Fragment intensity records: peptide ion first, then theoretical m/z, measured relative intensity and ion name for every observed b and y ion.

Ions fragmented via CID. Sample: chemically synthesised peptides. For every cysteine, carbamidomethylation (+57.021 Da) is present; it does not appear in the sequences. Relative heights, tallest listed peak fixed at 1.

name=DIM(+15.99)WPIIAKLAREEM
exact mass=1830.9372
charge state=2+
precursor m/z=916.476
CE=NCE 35
# Ion m/z | Rel. Int. | ion
376.1537 | 0.12 | b3
530.7946 | 0.04 | y9^2+
562.2330 | 0.04 | b4
564.2446 | 0.05 | y4
635.2817 | 0.18 | y5
712.9078 | 0.04 | b12^2+
728.9027 | 0.12 | y12^2+
748.3658 | 0.12 | y6
772.3698 | 0.04 | b6
777.4291 | 0.07 | b13^2+
802.4203 | 0.32 | y13^2+
841.9504 | 0.37 | b14^2+
858.9624 | 0.40 | y14^2+
876.4608 | 0.14 | y7
885.4539 | 1.00 | b7
947.4979 | 0.16 | y8
956.4910 | 0.04 | b8
1060.5819 | 0.09 | y9
1173.6660 | 0.05 | y10
1197.6700 | 0.05 | b10
1268.7072 | 0.02 | b11
1270.7188 | 0.49 | y11
1456.7981 | 0.05 | y12

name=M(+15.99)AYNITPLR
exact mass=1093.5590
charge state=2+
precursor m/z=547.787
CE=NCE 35
# Ion m/z | Rel. Int. | ion
175.1190 | 0.17 | y1
219.0798 | 0.22 | b2
243.6554 | 0.02 | y4^2+
288.2030 | 0.06 | y2
300.1974 | 0.03 | y5^2+
357.2189 | 0.03 | y6^2+
382.1431 | 0.28 | b3
385.2558 | 0.79 | y3
438.7505 | 0.08 | y7^2+
474.2691 | 0.05 | y8^2+
486.3035 | 1.00 | y4
496.1860 | 0.16 | b4
599.3875 | 0.22 | y5
609.2701 | 0.56 | b5
710.3178 | 0.28 | b6
713.4304 | 0.52 | y6
807.3705 | 0.06 | b7
876.4938 | 0.41 | y7
920.4546 | 0.07 | b8
947.5309 | 0.04 | y8

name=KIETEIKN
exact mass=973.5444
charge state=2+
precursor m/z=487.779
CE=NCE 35
# Ion m/z | Rel. Int. | ion
242.1863 | 0.17 | b2
261.1557 | 0.72 | y2
357.7053 | 0.39 | b6^2+
367.1900 | 0.44 | y6^2+
374.2398 | 0.78 | y3
423.7320 | 0.33 | y7^2+
472.2766 | 0.17 | b4
503.2824 | 0.06 | y4
601.3192 | 0.50 | b5
714.4033 | 1.00 | b6
733.3727 | 0.33 | y6
846.4567 | 0.11 | y7

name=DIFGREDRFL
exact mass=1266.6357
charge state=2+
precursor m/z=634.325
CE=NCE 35
# Ion m/z | Rel. Int. | ion
229.1183 | 0.02 | b2
279.1703 | 0.02 | y2
418.2247 | 0.03 | y6^2+
435.2714 | 0.27 | y3
446.7354 | 0.04 | y7^2+
495.2436 | 0.22 | b8^2+
520.2696 | 0.14 | y8^2+
550.2984 | 0.15 | y4
568.7778 | 0.05 | b9^2+
576.8116 | 1.00 | y9^2+
589.3093 | 0.06 | b5
679.3409 | 0.06 | y5
718.3519 | 0.13 | b6
833.3788 | 0.30 | b7